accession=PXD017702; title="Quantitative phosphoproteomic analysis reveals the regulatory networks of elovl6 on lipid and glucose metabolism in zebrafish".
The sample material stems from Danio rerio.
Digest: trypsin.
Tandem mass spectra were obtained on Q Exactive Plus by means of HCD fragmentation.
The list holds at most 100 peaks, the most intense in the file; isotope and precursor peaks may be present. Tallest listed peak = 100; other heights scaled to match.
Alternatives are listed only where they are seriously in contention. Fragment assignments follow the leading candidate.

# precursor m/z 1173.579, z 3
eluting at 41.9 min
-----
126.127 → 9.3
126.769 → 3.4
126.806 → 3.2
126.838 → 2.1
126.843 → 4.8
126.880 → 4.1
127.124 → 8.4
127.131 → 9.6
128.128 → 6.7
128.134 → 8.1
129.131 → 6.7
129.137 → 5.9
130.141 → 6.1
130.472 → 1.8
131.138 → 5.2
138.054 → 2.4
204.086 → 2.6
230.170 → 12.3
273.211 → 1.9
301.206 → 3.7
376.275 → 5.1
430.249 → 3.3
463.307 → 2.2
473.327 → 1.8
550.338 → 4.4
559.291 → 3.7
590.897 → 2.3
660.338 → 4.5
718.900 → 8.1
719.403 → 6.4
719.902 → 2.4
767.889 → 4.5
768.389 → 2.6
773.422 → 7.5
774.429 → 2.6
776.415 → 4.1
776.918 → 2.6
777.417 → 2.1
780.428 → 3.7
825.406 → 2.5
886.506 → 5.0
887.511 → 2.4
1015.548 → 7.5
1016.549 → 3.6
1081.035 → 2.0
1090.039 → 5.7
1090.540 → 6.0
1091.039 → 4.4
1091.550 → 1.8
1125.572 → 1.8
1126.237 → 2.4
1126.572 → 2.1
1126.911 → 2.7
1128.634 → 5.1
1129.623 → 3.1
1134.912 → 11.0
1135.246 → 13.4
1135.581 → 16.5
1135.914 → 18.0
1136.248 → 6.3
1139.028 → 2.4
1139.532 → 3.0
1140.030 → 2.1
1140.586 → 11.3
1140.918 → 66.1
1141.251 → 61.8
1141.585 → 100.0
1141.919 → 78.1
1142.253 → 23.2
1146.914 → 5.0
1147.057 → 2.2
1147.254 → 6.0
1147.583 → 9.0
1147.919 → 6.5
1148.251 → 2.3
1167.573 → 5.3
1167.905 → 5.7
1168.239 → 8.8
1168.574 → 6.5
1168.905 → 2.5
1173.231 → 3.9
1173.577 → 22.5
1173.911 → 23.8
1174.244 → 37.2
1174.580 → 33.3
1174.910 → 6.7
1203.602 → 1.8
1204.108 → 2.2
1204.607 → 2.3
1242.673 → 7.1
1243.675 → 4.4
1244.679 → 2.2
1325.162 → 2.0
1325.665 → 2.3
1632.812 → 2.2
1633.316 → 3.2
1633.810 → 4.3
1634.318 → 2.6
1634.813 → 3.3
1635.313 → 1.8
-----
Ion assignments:
ion	m/z
y1	376.28
y2	463.31
y3	550.34
y5	780.43
y9(2+)	767.89
y10(2+)	825.41
y16(2+)	1139.03
b1	301.21
b2	430.25
b3	559.29
b4	660.34
b5	773.42
b6	886.51
b7	1015.55
b8	1128.63
b9	1242.67
y9-98(2+)	718.90
y10-98(2+)	776.42
y16-98(2+)	1090.04
y17-98(2+)	1147.06
y18-98(2+)	1203.60
a1	273.21
precursor-98(3+)	1140.92
precursor-18(3+)	1167.57
precursor(3+)	1173.58
whole tag	230.17
reporter	126.13
reporter	127.12
reporter	127.13
reporter	128.13
reporter	128.13
reporter	129.13
reporter	129.14
reporter	130.14
reporter	131.14
y9-98(2+) 13C	719.40
y9-98(2+) 13C2	719.90
y9(2+) 13C	768.39
b5 13C	774.43
y10-98(2+) 13C	776.92
y10-98(2+) 13C2	777.42
b6 13C	887.51
b7 13C	1016.55
y16-98(2+) 13C	1090.54
y16-98(2+) 13C2	1091.04
y16-98(2+) 13C3	1091.55
y16(2+) 13C	1139.53
y16(2+) 13C2	1140.03
precursor-98(3+) 13C	1141.25
precursor-98(3+) 13C2	1141.59
precursor-98(3+) 13C3	1141.92
precursor-18(3+) 13C	1167.91
precursor-18(3+) 13C2	1168.24
precursor-18(3+) 13C3	1168.57
precursor(3+) 13C	1173.91
precursor(3+) 13C2	1174.24
precursor(3+) 13C3	1174.58
y18-98(2+) 13C	1204.11
y18-98(2+) 13C2	1204.61
b9 13C	1243.68
b9 13C2	1244.68
Leading candidate: (tmt)-AEETILELNPAENTDDK(tmt)TES(ph)TESSK(tmt), probability 0.98
Modifications: a TMT 6/10/11-plex tag on the N-terminus, a TMT 6/10/11-plex tag on K17, phosphorylation on S20 and a TMT 6/10/11-plex tag on K25 | Formula: C136[13C]12H244N32[15N]3O60P | Theoretical neutral mass: 3517.7169 Da | Share of listed intensity explained: 77% | Cleavages seen: 15 of 24 | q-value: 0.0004 | Protein match: Hypoxia up-regulated protein 1 (hyou1, Q7ZUW2) | Location: 947-971 | Residues the ladder does not order: P10-D15, K17-S20, T21-E22